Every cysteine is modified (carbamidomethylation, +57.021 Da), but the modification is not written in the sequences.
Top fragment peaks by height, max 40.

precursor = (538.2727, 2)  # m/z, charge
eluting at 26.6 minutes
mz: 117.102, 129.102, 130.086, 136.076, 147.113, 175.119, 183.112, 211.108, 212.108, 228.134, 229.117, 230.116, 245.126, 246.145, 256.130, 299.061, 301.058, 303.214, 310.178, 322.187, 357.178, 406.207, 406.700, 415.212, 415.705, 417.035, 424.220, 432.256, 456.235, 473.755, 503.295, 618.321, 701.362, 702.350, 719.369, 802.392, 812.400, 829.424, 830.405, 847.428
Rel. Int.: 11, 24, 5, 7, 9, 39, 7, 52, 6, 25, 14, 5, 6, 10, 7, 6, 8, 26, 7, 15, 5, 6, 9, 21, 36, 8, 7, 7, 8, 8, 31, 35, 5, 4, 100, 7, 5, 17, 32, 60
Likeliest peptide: [+42.0106]-SVQTDAEKR - 0.99
Chemical formula: C43H74N14O18; Calculated mass: 1074.5306 Da; Precursor error: +0.3 ppm; Cleavages seen: 8 of 8; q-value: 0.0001; Source protein: Alpha-1,4 glucan phosphorylase (100144545, B2CMB5); Species: Bombyx mori
What each peak is:
- 175.119: y1
- 303.214: y2
- 432.256: y3
- 503.295: y4
- 618.321: y5
- 719.369: y6
- 847.428: y7
- 424.220: y7++
- 473.755: y8++
- 229.117: b2
- 357.178: b3
- 701.362: y6-H2O
- 702.350: y6-NH3
- 829.424: y7-H2O
- 830.405: y7-NH3
- 415.212: y7-H2O++
- 415.705: y7-NH3++
- 211.108: b2-H2O
- 228.134: internal VQ
- 230.116: internal QT

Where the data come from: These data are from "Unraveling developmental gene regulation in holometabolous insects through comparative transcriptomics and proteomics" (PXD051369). The sample was sourced from Bombyx mori. Recorded for this sample: material: whole animal; time: egg, freshly laid (white); stage: egg. Enzymatic digestion was performed using trypsin. Fragmentation: HCD; instrument: Orbitrap Exploris 480.